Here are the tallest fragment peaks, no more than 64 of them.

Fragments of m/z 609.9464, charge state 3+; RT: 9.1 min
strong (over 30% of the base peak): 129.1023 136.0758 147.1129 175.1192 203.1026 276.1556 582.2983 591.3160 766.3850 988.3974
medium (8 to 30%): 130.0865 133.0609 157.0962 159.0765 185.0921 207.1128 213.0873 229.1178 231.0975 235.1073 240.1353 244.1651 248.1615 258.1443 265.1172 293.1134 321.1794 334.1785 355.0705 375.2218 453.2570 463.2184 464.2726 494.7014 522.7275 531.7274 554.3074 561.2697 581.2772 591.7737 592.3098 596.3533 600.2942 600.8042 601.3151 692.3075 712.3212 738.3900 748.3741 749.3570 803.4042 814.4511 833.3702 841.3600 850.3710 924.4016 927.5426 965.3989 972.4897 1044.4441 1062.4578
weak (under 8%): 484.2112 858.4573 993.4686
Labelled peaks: y_1 at 133.0609; y_6 at 692.3075; y_8 at 850.3710; y_9 at 965.3989; y_10 at 1062.4578; y_10^2 at 531.7274; b_5 at 453.2570; b_6 at 582.2983; b_8 at 766.3850; y_10-H2O at 1044.4441; y_10-H2O^2 at 522.7275; b_8-H2O at 748.3741; b_8-NH3 at 749.3570; a_6 at 554.3074; a_8 at 738.3900; Imm-Y at 136.0758
Likeliest peptide: RPGAAEPSPDGTTGHTYN
Certainty: strong
Elemental formula: C76H114N24O29 | Mass error: -0.5 ppm | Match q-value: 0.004 | Cleavage: one end was not made by the enzyme | Residues whose order the peaks leave open: R1-A5, P7-S8, G11-T12, T13-Y17

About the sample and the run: Single run from the rat cardiomyoblast cell line H9c2, labelled GA. Sample conditions: strain: H9c2. Digestion was done with trypsin. Ion dissociation was performed by HCD.